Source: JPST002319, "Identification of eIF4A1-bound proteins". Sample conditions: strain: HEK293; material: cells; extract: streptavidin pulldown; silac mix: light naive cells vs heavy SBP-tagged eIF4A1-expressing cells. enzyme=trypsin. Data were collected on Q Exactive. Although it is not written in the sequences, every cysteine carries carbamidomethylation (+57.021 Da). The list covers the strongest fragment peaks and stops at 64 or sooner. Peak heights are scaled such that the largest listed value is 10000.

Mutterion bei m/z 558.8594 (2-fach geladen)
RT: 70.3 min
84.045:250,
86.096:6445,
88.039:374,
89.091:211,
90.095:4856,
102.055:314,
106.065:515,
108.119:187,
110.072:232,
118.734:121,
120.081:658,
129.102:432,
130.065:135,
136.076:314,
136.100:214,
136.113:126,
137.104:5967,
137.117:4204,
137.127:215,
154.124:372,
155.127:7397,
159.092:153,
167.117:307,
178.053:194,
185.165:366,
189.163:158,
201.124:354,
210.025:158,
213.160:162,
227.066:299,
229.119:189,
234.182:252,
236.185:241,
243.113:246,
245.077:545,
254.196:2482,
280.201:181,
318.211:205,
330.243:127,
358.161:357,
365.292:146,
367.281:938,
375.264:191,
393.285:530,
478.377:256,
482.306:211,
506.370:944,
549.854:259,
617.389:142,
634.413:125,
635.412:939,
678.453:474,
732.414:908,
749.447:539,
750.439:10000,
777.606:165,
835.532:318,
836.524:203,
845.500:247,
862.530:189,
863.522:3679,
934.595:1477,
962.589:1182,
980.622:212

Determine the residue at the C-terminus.
Lysine, symbol K.

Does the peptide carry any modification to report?
Yes. To report: a heavy SILAC label on R1 and a heavy SILAC label on K9.

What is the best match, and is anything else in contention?
R[Label:13C(6)15N(4)]LLLEDLVK[Label:13C(6)15N(2)] - secure

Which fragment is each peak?
b6 750.439, y1 155.127, Imm-L/I 86.096, y1-H2O 137.117, b7 863.522, y2 254.196, a8 934.595, b8 962.589, b4 506.370, b5 635.412, y3 367.281, internal ED 245.077, b3 393.285, Imm-D 88.039, internal LV-CO 185.165, internal LED 358.161, internal DL-CO 201.124, a7 835.532, Imm-E 102.055, internal ED-H2O 227.066, precursor-H2O²⁺ 549.854, a4 478.377, Imm-E-H2O 84.045, y2-H2O 236.185, y4 482.306, b5²⁺ 318.211, internal DL 229.119, b2 280.201, internal LV 213.160, a3 365.292